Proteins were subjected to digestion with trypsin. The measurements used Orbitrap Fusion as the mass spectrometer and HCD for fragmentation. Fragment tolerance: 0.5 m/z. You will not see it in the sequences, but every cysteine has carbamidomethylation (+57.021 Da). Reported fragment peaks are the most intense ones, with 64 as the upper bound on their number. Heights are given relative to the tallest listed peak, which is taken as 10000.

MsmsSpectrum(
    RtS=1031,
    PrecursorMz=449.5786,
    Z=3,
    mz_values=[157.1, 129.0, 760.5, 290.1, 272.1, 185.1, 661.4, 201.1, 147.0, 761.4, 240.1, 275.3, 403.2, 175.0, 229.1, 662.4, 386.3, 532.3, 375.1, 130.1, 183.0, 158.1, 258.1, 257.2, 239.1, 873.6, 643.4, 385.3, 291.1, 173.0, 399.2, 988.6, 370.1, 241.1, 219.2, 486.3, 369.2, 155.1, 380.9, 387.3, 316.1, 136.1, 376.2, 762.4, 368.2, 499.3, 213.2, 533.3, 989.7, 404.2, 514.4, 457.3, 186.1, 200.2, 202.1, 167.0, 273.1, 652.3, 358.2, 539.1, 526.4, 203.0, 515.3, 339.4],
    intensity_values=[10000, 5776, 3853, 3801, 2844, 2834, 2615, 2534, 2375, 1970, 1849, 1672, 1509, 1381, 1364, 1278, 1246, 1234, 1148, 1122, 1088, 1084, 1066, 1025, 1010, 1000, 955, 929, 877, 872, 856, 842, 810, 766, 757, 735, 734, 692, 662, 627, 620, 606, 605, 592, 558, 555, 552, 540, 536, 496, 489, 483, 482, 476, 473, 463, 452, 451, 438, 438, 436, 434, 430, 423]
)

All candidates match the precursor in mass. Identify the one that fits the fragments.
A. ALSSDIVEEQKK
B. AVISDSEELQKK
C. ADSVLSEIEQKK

A fits best.

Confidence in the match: almost certain, 99%
Ions assigned:
129.0,y1-H2O
147.0,y1
157.1,a2
167.0,b2-H2O
185.1,b2
257.2,y2-H2O
258.1,y2-NH3
272.1,b3
275.3,y2
380.9,y6^2+
385.3,y3-H2O
386.3,y3-NH3
399.2,b8-H2O^2+
403.2,y3
404.2,y3 M+1
532.3,y4
533.3,y4 M+1
643.4,y5-H2O
661.4,y5
662.4,y5 M+1
760.5,y6
761.4,y6 M+1
873.6,y7
988.6,y8
989.7,y8 M+1